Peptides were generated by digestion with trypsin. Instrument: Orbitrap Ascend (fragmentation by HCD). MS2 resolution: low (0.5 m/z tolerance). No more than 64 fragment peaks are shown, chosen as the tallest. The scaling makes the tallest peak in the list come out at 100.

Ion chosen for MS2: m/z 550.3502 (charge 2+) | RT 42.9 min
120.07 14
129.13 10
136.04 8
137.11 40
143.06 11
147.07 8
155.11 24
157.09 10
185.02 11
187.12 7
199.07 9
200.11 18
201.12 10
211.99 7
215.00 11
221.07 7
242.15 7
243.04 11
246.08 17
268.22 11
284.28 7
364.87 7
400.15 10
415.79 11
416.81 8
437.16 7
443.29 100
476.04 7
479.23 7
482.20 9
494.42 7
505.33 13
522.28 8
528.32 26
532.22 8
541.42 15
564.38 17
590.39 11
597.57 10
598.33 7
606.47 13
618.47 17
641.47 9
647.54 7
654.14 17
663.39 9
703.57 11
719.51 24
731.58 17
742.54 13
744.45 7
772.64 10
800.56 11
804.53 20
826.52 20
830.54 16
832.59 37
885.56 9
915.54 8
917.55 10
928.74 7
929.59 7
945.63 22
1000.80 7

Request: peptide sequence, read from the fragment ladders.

For the precursor at m/z 550.3502 in charge state 2+, the neutral mass is 1098.686 Da.

With water plus a proton (19.018) as the starting point, the y ladder from the C-terminus reads:
y? 155.11: +136.09 = a gap of unknown composition
y? 268.22: +113.11 = L/I
y? 606.47: +338.25 = a gap of unknown composition
y? 772.64: +166.17 = a gap of unknown composition
y? 885.56: +112.92 = L/I
y? 1000.80: +115.24 = D
Step from the final y ion to the whole peptide (MH+): 98.89 = V

From the N-terminus, the b series, with one proton (1.007) as its origin:
b2 215.00: +213.99 = a gap that may be D + V, or L/I + T (this step gives no order)
b? 494.42: +279.42 = a gap of unknown composition
b? 719.51: +225.09 = a gap that may be K/Q + P (this step gives no order)
b? 832.59: +113.08 = L/I
b? 945.63: +113.04 = L/I
Beyond the last b ion, up to the whole peptide (MH+, less water): 136.05 = a gap of unknown composition

The steps fix VDL<gap 166.17><gap 225.09>LL<gap 136.09>, where a mass stands for residues that they leave open. L is written for L/I.

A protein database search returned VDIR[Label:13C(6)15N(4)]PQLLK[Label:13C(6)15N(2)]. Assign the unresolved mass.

Gap 166.17 -> R[Label:13C(6)15N(4)] (166.109)
Gap 225.09 -> PQ (225.111)
Gap 136.09 -> K[Label:13C(6)15N(2)] (136.109)
Calculated mass 1098.688 Da; observed 1098.686 Da.

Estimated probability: 0.99
Ion assignments:
m/z 155.11: y1
m/z 268.22: y2
m/z 606.47: y5
m/z 772.64: y6
m/z 885.56: y7
m/z 443.29: y7^2
m/z 1000.80: y8
m/z 215.00: b2
m/z 494.42: b4
m/z 719.51: b6
m/z 832.59: b7
m/z 945.63: b8
m/z 137.11: y1-H2O
m/z 928.74: b8-NH3
m/z 187.12: a2
m/z 541.42: prec-H2O^2